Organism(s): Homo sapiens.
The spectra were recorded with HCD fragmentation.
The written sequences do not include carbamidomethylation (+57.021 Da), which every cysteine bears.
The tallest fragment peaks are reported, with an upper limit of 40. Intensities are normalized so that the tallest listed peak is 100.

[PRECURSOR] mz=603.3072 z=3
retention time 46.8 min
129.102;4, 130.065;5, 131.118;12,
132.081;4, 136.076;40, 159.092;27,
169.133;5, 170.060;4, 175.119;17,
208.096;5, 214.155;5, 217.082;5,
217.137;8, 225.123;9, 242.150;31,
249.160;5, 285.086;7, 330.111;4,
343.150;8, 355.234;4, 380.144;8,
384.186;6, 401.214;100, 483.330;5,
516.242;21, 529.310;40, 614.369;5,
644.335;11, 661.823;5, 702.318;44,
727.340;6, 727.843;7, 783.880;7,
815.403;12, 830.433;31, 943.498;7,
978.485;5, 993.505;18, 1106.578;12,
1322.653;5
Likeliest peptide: KLQIMSEYLWDPER (very high)
Precursor mass error: +1.3 ppm; Stretches of unproven order: K1-I4, S6-E7, P12-E13
Peak assignments: immonium Y = 136.076, immonium W = 159.092, y1 = 175.119, int(LQ-CO) = 214.155, int(SE) = 217.082, int(LQ) = 242.150, y5-NH3^2 = 343.150, int(LQI) = 355.234, int(SEY) = 380.144, y3-NH3 = 384.186, y3 = 401.214, b4 = 483.330, y4 = 516.242, b5 = 614.369, y5 = 702.318, y6 = 815.403, b7 = 830.433, b8 = 993.505, b9 = 1106.578